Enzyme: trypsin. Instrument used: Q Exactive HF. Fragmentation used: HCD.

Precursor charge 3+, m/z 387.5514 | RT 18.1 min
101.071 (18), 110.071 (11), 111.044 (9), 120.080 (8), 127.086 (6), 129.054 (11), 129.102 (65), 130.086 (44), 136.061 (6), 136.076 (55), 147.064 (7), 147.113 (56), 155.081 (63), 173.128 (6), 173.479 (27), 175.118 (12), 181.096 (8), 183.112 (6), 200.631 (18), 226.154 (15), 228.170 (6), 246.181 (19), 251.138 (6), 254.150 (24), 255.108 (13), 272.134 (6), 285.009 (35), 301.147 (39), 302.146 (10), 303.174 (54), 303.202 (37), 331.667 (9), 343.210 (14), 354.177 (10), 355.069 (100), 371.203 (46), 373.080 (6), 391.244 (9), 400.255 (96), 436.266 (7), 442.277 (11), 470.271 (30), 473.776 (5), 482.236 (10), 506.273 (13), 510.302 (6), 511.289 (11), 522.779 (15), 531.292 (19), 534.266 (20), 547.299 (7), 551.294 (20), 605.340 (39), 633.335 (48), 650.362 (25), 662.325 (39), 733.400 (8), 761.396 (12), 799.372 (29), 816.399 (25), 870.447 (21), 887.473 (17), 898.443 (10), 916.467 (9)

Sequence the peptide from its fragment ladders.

From precursor m/z 387.5514 and charge 3+, the neutral mass comes to 1159.632 Da.

y ions, from the C-terminus, starting at water plus a proton (19.018):
y1 147.113: +128.095 = K
y2 246.181: +99.068 = V
y3 303.202: +57.021 = G
y4 400.255: +97.053 = P
Gap between the last y ion and the whole peptide (MH+): 760.38 = a stretch that the mass alone does not identify

From a start of one proton (1.007), the b ions read from the N-terminal end:
b? 371.203: +370.196 = a stretch that the mass alone does not identify
b? 470.271: +99.068 = V
b? 633.335: +163.064 = Y
b? 761.396: +128.061 = Q

Putting the steps together: (370.196 Da)VYQPGVK. This is not a full sequence.

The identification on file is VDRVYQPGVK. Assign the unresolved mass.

- VDR: calculated 370.196, observed 370.196
Peptide mass: 1159.635 Da (calculated).

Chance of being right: 99%
Assignments:
- 101.071: imm. Q
- 129.102: y1-H2O
- 130.086: y1-NH3
- 136.076: imm. Y
- 147.113: y1
- 200.631: y4(2+)
- 228.170: y2-H2O
- 246.181: y2
- 254.150: int PGV
- 303.202: y3
- 343.210: a3
- 354.177: b3-NH3
- 371.203: b3
- 400.255: y4
- 442.277: a4
- 470.271: b4
- 473.776: y8(2+)
- 511.289: y5-NH3
- 522.779: y9-NH3(2+)
- 531.292: y9(2+)
- 534.266: int DRVY
- 547.299: int RVYQ
- 605.340: a5
- 633.335: b5
- 733.400: a6
- 761.396: b6
- 898.443: b8-NH3